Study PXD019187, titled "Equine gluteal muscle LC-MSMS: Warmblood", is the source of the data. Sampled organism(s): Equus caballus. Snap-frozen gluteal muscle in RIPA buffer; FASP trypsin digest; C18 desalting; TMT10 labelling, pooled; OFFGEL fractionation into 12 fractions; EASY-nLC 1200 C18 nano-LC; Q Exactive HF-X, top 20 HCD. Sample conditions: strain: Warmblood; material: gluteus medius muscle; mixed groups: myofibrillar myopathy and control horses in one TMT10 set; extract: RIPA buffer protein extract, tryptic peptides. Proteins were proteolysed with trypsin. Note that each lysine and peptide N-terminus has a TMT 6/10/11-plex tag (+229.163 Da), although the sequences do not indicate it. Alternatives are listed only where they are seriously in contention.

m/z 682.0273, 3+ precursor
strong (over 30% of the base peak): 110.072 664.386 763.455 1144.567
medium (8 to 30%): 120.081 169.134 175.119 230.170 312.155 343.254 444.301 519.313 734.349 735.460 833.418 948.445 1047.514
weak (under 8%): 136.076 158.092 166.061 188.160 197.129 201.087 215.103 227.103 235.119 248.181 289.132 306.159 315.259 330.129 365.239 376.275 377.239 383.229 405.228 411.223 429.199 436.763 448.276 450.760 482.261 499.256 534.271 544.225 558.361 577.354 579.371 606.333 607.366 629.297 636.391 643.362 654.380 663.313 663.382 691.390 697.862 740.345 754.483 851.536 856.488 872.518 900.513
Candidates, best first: {"LTYGVHPVDVAEEVMR": "99%"}
Modified residues: only the fixed ones
Molecular formula: C88[13C]4H147N22[15N]O27S
Explained intensity: 87%
Cleavages seen: 15 of 15
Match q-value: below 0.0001
From protein: Dehydrogenase/reductase SDR family member 7C (DHRS7C, F7AS64)
Species: Equus caballus
Annotated peaks:
175.119	y1
306.159	y2
405.228	y3
534.271	y4
663.313	y5
734.349	y6
833.418	y7
948.445	y8
1047.514	y9
1144.567	y10
343.254	b1
444.301	b2
607.366	b3
664.386	b4
763.455	b5
900.513	b6
450.760	b6++
606.333	b9++
691.390	b11++
158.092	y1-NH3
289.132	y2-NH3
315.259	a1
579.371	a3
636.391	a4
735.460	a5
872.518	a6
169.134	PV-CO internal
197.129	PV internal
201.087	AE internal
215.103	VD internal
235.119	HP internal
312.155	PVD internal
330.129	AEE internal
411.223	PVDV internal
429.199	VAEE internal
482.261	PVDVA internal
110.072	immonium H
136.076	immonium Y
230.170	tag ion